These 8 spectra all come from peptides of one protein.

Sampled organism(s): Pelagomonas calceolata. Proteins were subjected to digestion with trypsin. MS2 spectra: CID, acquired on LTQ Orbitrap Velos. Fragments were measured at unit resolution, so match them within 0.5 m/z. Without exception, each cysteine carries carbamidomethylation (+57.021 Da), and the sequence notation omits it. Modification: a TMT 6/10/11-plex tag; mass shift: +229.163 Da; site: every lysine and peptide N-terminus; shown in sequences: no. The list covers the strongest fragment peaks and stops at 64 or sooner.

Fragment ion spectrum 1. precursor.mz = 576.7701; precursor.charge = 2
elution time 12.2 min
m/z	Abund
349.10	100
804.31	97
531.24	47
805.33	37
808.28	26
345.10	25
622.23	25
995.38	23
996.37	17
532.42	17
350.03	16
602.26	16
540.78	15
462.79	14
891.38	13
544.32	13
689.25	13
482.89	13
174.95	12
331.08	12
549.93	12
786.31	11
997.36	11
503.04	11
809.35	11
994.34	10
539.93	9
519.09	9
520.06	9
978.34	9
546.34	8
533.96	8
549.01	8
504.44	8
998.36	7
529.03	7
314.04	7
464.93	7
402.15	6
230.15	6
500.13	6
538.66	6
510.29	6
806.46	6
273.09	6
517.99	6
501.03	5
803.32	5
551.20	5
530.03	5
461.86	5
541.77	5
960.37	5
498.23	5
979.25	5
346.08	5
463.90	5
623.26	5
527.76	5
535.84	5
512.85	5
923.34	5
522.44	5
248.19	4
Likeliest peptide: DGEASDSSR
Match confidence: 99%
Fragment matches: y1 at 174.95 | y3-H2O at 331.08 | b1 at 345.10 | y3 at 349.10 | y3 M+1 at 350.03 | b2 at 402.15 | b3 at 531.24 | b3 M+1 at 532.42 | y5 at 551.20 | b4 at 602.26 | y6 at 622.23 | y6 M+1 at 623.26 | b5 at 689.25 | b6-H2O at 786.31 | b6 at 804.31 | b6 M+1 at 805.33 | y8 at 808.28 | y8 M+1 at 809.35 | b7 at 891.38 | b8-H2O at 960.37 | b8 at 978.34 | b8 M+1 at 979.25

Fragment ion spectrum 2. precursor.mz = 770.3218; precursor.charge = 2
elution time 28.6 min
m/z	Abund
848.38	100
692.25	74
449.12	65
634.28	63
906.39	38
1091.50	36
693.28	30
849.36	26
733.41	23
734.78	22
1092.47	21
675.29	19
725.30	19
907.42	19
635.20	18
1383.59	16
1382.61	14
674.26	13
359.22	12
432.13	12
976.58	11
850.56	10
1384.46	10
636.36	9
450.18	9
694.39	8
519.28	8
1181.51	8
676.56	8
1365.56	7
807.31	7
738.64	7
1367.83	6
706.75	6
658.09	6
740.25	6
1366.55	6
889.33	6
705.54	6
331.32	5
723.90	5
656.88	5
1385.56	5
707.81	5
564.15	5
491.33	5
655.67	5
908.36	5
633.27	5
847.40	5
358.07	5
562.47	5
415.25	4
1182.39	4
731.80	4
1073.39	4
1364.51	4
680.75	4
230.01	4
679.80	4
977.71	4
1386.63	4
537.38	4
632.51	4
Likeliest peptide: ECDVDQDCNR
Match confidence: 99%
Fragment matches: a1 at 331.32 | b1 at 359.22 | y3-NH3 at 432.13 | y3 at 449.12 | y3 M+1 at 450.18 | a2 at 491.33 | b2 at 519.28 | y4 at 564.15 | b3 at 634.28 | b3 M+1 at 635.20 | y5-H2O at 674.26 | y5-NH3 at 675.29 | y5 at 692.25 | y5 M+1 at 693.28 | b4 at 733.41 | y6 at 807.31 | b5 at 848.38 | b5 M+1 at 849.36 | y7-NH3 at 889.33 | y7 at 906.39 | y7 M+1 at 907.42 | b6 at 976.58 | b6 M+1 at 977.71 | b7-H2O at 1073.39 | b7 at 1091.50 | b7 M+1 at 1092.47 | y9 at 1181.51 | y9 M+1 at 1182.39 | b9 at 1365.56 | b9 M+1 at 1366.55

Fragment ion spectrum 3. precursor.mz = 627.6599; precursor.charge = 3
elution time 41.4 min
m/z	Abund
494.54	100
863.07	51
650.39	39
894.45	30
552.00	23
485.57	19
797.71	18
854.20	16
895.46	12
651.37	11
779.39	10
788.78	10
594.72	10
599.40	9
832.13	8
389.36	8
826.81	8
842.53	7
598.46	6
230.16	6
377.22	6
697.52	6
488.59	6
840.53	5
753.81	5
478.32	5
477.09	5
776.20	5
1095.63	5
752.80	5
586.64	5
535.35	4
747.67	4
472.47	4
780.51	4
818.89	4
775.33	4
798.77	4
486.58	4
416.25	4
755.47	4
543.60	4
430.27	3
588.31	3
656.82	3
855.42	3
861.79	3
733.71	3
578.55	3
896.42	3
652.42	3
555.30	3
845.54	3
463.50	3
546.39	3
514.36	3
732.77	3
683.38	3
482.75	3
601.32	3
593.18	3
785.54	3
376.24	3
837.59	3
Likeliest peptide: FTGDEDQSRQVTIR
Match confidence: 99%
Fragment matches: b1 at 377.22 | y3 at 389.36 | y7++ at 430.27 | b2 at 478.32 | y8-H2O++ at 485.57 | y8++ at 494.54 | b3 at 535.35 | y9++ at 552.00 | b8++ at 555.30 | y5-H2O at 598.46 | y5-NH3 at 599.40 | b4 at 650.39 | b4 M+1 at 651.37 | b10++ at 697.52 | y6-NH3 at 755.47 | b5 at 779.39 | b5 M+1 at 780.51 | b12-H2O++ or b12-NH3++ at 788.78 | b12++ at 797.71 | y7-NH3 at 842.53 | b13++ at 854.20 | b6 at 894.45 | b6 M+1 at 895.46

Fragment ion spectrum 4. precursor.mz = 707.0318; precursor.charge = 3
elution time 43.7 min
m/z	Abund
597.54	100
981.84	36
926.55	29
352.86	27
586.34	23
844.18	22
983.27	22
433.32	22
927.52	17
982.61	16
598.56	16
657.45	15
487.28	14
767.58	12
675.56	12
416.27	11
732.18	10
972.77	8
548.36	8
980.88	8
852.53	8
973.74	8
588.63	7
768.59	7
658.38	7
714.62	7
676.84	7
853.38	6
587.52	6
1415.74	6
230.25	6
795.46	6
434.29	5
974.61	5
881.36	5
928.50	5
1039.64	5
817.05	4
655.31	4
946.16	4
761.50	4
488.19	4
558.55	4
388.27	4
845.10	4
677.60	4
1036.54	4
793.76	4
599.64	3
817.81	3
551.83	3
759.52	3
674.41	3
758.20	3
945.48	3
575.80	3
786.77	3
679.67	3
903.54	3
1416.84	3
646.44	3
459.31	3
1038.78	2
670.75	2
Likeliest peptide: GEAVAGPDLCTDRDGK
Match confidence: 99%
Fragment matches: y4++ at 352.86 | a2 at 388.27 | b2 at 416.27 | y2 at 433.32 | y2 M+1 at 434.29 | a3 at 459.31 | b3 at 487.28 | b3 M+1 at 488.19 | y3 at 548.36 | b4 at 586.34 | b4 M+1 at 587.52 | y8++ at 597.54 | b5 at 657.45 | b5 M+1 at 658.38 | y11++ at 732.18 | y12++ at 767.58 | y13++ at 817.05 | b14++ or y14-NH3++ at 844.18 | y14++ at 852.53 | y6-NH3 at 903.54 | b8 at 926.55 | b8 M+1 at 927.52 | b9 at 1039.64 | b12 at 1415.74 | b12 M+1 at 1416.84

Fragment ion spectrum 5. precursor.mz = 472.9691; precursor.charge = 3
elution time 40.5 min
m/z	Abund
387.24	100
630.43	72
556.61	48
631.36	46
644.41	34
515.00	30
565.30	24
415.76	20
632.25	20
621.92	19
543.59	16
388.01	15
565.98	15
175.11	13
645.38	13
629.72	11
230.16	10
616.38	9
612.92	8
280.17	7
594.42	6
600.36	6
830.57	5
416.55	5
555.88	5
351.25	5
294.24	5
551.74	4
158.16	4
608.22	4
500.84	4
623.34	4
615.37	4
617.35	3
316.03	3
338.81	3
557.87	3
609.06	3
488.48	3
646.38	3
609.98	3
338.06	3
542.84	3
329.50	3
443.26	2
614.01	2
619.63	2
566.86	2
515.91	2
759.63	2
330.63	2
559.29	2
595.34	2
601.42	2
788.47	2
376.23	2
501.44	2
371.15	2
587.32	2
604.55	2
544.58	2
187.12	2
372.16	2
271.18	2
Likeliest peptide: KADGVVTLR
Match confidence: 99%
Fragment matches: y1-NH3 at 158.16 | y1 at 175.11 | b3++ at 387.24 | y8++ or b4++ at 415.76 | y4 at 488.48 | b6++ at 515.00 | b7-H2O++ at 556.61 | b7++ at 565.30 | b8++ at 621.92 | a2 at 630.43 | y6 at 644.41 | y6 M+1 at 645.38 | y7 at 759.63

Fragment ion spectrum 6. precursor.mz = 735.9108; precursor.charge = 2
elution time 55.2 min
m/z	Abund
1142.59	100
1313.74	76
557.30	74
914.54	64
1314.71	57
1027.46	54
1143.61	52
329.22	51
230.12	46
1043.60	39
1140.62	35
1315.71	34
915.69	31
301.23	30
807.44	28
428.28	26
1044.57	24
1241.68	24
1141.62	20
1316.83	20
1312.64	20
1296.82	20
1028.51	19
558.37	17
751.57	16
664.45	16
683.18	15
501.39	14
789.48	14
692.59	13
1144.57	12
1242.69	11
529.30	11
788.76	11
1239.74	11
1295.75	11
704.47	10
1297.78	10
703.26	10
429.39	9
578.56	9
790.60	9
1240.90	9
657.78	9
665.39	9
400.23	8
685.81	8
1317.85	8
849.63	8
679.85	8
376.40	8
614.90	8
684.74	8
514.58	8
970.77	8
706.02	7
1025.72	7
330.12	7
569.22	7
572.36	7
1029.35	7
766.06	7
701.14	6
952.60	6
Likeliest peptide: VVEYSYGLVGR
Match confidence: 99%
Fragment matches: a1 at 301.23 | b1 at 329.22 | y7++ at 376.40 | a2 at 400.23 | b2 at 428.28 | b2 M+1 at 429.39 | y5 at 501.39 | a3 at 529.30 | b3 at 557.30 | b3 M+1 at 558.37 | y6 at 664.45 | y6 M+1 at 665.39 | b5-H2O at 789.48 | b5-H2O M+1 at 790.60 | b5 at 807.44 | y8 at 914.54 | y8 M+1 at 915.69 | b6-H2O at 952.60 | b7 at 1027.46 | b7 M+1 at 1028.51 | y9 at 1043.60 | y9 M+1 at 1044.57 | b8 at 1140.62 | b8 M+1 at 1141.62 | y10 at 1142.59 | y10 M+1 at 1143.61 | b9 at 1239.74 | b9 M+1 at 1240.90 | b10 at 1296.82 | b10 M+1 at 1297.78

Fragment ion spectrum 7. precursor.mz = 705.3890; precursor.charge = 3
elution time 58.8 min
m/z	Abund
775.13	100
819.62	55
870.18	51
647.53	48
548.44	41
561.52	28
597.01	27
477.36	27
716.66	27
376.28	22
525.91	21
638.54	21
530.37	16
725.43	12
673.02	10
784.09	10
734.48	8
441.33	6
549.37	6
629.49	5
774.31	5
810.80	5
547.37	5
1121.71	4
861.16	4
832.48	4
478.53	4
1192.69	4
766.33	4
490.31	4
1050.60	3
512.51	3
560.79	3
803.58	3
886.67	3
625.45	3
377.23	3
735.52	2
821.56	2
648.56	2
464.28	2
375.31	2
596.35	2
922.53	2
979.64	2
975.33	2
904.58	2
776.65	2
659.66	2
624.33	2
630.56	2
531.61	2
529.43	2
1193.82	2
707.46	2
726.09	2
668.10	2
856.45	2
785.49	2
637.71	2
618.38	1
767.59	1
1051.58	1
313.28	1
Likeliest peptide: AYPGVDFAAATSSVATK
Match confidence: 99%
Fragment matches: y1 at 376.28 | y1 M+1 at 377.23 | b2 at 464.28 | y2 at 477.36 | y2 M+1 at 478.53 | b8++ at 525.91 | y3-H2O at 530.37 | y3 at 548.44 | y3 M+1 at 549.37 | b9++ or b3 at 561.52 | b10++ at 597.01 | y4-H2O at 629.49 | y4-H2O M+1 at 630.56 | b11-H2O++ at 638.54 | y4 at 647.53 | y4 M+1 at 648.56 | y5-H2O at 716.66 | b13-H2O++ at 725.43 | b14-H2O++ at 775.13 | b14++ at 784.09 | y6-H2O at 803.58 | b15++ at 819.62 | y6 at 821.56 | b6 at 832.48 | b16-H2O++ at 861.16 | b16++ at 870.18 | y7 at 922.53 | b7 at 979.64 | b8 at 1050.60 | b8 M+1 at 1051.58 | b9 at 1121.71 | b10 at 1192.69 | b10 M+1 at 1193.82

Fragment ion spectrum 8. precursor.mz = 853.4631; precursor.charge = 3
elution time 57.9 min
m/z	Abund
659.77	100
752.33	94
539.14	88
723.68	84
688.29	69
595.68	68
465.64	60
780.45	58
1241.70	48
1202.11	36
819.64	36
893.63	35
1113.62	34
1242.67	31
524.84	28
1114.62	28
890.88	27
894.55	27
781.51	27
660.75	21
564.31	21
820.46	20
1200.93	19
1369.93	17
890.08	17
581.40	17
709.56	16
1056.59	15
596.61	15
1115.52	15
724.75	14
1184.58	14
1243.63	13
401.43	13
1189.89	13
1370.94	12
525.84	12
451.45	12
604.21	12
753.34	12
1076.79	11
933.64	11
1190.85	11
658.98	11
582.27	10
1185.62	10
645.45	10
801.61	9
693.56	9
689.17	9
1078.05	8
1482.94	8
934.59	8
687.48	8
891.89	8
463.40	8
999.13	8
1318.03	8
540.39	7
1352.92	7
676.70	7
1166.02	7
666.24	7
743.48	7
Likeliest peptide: TKIQFIQGAGYISETGCAR
Match confidence: 99%
Fragment matches: b3++ at 401.43 | y4 at 463.40 | b4++ at 465.64 | b5++ at 539.14 | y5 at 564.31 | b6++ at 595.68 | b7++ at 659.77 | b8++ at 688.29 | b9++ at 723.68 | b10++ at 752.33 | y7 at 780.45 | y7 M+1 at 781.51 | b3 at 801.61 | b12++ at 890.08 | y8 at 893.63 | b13++ at 933.64 | y9 at 1056.59 | b5 at 1076.79 | y10 at 1113.62 | y11 at 1184.58 | y11 M+1 at 1185.62 | b6 at 1189.89 | b6 M+1 at 1190.85 | y12 at 1241.70 | y12 M+1 at 1242.67 | b7 at 1318.03 | y14 at 1482.94

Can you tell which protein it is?
Uncharacterized protein (PECAL_5P24030, A0A8J2SX54).